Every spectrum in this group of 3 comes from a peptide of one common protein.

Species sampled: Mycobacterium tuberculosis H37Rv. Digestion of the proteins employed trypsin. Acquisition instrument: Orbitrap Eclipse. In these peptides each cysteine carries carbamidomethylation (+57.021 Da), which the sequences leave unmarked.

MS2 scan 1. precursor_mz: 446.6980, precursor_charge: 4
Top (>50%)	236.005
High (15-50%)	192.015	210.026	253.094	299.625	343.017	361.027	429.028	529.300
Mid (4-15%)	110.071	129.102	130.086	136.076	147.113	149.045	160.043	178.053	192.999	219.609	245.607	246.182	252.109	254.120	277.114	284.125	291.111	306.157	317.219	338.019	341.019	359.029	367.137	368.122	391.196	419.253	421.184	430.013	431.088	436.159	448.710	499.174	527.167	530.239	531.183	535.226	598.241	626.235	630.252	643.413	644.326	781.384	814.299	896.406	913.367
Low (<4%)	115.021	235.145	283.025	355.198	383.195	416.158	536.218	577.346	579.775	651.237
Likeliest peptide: GGHDCVVYDHDPDAVK
Certainty: 99%
Identified fragments: 110.071: imm(H), 129.102: y1-H2O, 130.086: y1-NH3, 136.076: imm(Y), 147.113: y1, 246.182: y2, 252.109: b3, 284.125: PDA internal, 317.219: y3, 367.137: b4, 368.122: DHD internal, 383.195: PDAV internal, 391.196: y7++, 416.158: YDH internal, 448.710: y8++, 499.174: a5, 527.167: b5, 529.300: y5, 530.239: y9++, 531.183: YDHD internal, 579.775: y10++, 598.241: a6, 626.235: b6, 644.326: y6, 781.384: y7, 896.406: y8

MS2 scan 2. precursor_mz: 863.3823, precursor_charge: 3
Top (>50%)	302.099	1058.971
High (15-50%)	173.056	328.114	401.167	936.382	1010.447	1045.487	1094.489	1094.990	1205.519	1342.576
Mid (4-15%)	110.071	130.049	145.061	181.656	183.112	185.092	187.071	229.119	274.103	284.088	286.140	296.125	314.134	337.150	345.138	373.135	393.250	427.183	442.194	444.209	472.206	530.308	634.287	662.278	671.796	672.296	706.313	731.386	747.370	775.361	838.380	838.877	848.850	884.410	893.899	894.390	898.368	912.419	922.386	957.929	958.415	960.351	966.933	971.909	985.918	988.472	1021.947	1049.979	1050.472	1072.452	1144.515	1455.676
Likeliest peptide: DGEVAPSEQGYLHCGPCGSGHFVK
Certainty: 99%
Identified fragments: 110.071: imm(H), 145.061: a2, 173.056: b2, 185.092: PS internal, 187.071: GE internal, 229.119: EV internal, 274.103: a3, 284.088: b3-H2O, 286.140: GEV internal, 296.125: PSE-H2O internal, 302.099: b3, 314.134: PSE internal, 345.138: SEQ internal, 393.250: y3, 401.167: b4, 442.194: PSEQ internal, 444.209: a5, 472.206: b5, 530.308: y4, 662.278: PSEQGY internal, 671.796: y12++, 672.296: y12++ 13C, 731.386: y7, 838.380: y15++, 838.877: y15++ 13C, 893.899: y16-NH3++, 957.929: y17-H2O++, 958.415: y17-NH3++, 966.933: y17++, 988.472: y9, 1010.447: y18++, 1045.487: y10, 1049.979: y19-H2O++, 1050.472: y19-NH3++, 1058.971: y19++, 1094.489: y20++, 1094.990: y20++ 13C, 1205.519: y11, 1342.576: y12, 1455.676: y13

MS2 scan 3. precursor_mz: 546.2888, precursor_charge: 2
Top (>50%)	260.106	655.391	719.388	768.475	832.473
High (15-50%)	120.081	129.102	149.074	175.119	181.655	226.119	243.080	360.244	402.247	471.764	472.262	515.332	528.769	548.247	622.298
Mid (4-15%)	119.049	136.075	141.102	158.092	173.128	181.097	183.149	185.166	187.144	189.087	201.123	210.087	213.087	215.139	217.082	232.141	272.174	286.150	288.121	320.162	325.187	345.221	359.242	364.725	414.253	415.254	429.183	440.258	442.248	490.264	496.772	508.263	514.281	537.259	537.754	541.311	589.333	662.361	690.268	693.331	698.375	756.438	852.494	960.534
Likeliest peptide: MQLGM[+15.9949]IGLGR
Certainty: 99%
Identified fragments: 158.092: y1-NH3, 175.119: y1, 232.141: y2, 243.080: b2-NH3, 260.106: b2, 345.221: y3, 402.247: y4, 472.262: y9-NH3++, 515.332: y5, 655.391: y7-CH4SO, 662.361: y6, 719.388: y7, 768.475: y8-CH4SO, 832.473: y8, 960.534: y9

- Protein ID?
  Probable 6-phosphogluconate dehydrogenase,decarboxylating Gnd2 (gnd2, O06574).

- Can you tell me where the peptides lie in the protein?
  MQLGMIGLGR (1-10), GGHDCVVYDHDPDAVK (22-37), DGEVAPSEQGYLHCGPCGSGHFVK (167-190).

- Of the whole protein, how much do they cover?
  50 of its 340 residues (15%).